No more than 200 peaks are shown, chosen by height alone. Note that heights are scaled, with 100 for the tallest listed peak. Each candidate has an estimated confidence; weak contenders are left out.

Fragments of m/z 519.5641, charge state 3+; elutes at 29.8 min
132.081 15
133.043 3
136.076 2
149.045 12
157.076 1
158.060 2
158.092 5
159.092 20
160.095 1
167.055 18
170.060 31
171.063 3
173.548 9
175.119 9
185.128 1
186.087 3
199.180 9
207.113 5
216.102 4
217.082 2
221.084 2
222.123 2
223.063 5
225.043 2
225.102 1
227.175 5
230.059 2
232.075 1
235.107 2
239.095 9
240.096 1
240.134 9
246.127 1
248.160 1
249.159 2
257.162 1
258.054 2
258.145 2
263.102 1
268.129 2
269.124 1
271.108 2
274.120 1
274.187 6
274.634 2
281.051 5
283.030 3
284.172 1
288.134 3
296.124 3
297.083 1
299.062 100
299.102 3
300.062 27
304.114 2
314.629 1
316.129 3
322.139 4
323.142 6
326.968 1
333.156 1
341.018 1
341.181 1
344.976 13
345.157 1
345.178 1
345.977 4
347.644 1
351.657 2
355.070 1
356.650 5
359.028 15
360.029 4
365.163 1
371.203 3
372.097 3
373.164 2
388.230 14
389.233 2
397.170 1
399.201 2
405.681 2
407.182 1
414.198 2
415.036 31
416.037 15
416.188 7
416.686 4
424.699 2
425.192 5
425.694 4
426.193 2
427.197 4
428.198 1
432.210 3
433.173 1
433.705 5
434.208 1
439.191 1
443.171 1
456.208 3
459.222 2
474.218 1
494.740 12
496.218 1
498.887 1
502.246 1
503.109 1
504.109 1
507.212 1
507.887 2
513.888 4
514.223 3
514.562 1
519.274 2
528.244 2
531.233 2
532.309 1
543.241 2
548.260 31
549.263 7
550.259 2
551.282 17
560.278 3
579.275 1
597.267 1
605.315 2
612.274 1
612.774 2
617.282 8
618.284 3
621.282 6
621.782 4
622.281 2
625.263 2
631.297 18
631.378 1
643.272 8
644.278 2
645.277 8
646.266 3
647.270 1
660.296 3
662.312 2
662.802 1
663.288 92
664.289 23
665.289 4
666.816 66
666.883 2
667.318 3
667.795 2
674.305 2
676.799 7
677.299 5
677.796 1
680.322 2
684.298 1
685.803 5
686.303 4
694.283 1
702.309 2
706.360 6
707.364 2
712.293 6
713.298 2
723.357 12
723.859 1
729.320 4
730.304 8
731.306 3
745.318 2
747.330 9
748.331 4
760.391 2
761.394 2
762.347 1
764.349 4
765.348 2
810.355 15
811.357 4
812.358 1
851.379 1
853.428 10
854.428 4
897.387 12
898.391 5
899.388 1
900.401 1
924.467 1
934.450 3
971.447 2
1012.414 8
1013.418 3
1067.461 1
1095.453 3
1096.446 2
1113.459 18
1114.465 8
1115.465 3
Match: WEKTDSFS[Formyl]C[Carbamidomethyl]NVR
Estimated confidence: good
Theoretical neutral mass: 1555.6725 Da
Bond coverage: 11 of 11
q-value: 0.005
Measured neutral mass: 1555.670 Da
Residues the ladder does not order: none
Assignments: 133.04 (C(cam) immonium); 158.09 (y1-NH3); 159.09 (W immonium); 160.10 (W immonium+i); 175.12 (y1); 257.16 (y2-NH3); 274.19 (y2); 274.63 (y4^2); 288.13 (a2); 304.11 (internal TDS); 316.13 (b2); 322.14 (b5-NH3^2); 323.14 (y5-H2O^2); 345.18 (internal KTD); 365.16 (b6-H2O^2); 371.20 (y3-NH3); 388.23 (y3); 389.23 (y3+i); 397.17 (y6-NH3^2); 405.68 (y6^2); 427.20 (b3-NH3); 428.20 (b3-NH3+i); 432.21 (internal KTDS); 439.19 (b7-NH3^2); 474.22 (internal EKTD); 513.89 (precursor-NH3^3); 514.22 (precursor-NH3^3+i); 514.56 (precursor-NH3^3+2i); 528.24 (b4-NH3); 531.23 (y4-NH3); 548.26 (y4); 549.26 (y4+i); 612.27 (y10-H2O^2); 612.77 (y10-NH3^2); 621.28 (y10^2); 621.78 (y10^2+i); 622.28 (y10^2+2i); 643.27 (b5-NH3); 644.28 (b5-NH3+i); 645.28 (y5-H2O); 646.27 (y5-NH3); 647.27 (y5-NH3+i); 660.30 (b5); 663.29 (y5); 664.29 (y5+i); 665.29 (y5+2i); 676.80 (y11-H2O^2); 677.30 (y11-H2O^2+i); 677.80 (y11-H2O^2+2i); 685.80 (y11^2); 686.30 (y11^2+i); 729.32 (b6-H2O); 730.30 (b6-NH3); 731.31 (b6-NH3+i); 747.33 (b6); 748.33 (b6+i); 810.36 (y6); 811.36 (y6+i); 812.36 (y6+2i); 897.39 (y7); 898.39 (y7+i); 899.39 (y7+2i); 1012.41 (y8); 1013.42 (y8+i); 1095.45 (y9-H2O); 1113.46 (y9); 1114.47 (y9+i); 1115.47 (y9+2i)

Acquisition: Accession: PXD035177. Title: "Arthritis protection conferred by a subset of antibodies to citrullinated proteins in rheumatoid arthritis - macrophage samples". Sample from Mus musculus. Experimental condition: material: macrophage protein extract; treatment: LPS stimulation overnight; dose: 500 ng/ml LPS; extract: immunoprecipitation with biotinylated monoclonal antibody. The digest was prepared with trypsin. Recorded with HCD fragmentation (instrument: Orbitrap Fusion Lumos).